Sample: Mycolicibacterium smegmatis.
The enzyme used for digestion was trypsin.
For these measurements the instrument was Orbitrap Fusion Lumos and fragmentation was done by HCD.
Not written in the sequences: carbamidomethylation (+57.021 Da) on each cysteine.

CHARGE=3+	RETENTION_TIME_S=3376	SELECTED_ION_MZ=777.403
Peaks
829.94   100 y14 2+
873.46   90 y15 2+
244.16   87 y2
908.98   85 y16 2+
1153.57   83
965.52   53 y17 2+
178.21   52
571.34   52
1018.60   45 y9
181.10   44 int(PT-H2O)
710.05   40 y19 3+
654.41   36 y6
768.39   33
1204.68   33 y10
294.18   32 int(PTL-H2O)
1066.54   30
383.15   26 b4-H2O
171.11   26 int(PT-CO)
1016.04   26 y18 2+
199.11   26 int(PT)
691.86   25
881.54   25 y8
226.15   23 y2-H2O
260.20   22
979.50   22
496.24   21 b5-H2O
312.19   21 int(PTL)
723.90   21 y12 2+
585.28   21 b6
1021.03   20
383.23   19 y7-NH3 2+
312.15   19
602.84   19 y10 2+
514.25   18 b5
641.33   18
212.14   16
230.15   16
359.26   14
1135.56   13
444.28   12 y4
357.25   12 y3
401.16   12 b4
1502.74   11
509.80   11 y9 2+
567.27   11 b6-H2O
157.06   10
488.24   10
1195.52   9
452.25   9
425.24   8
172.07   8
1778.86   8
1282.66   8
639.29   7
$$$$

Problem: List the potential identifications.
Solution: SDPTLASPDLEWHVQPLSLPK, probability 0.99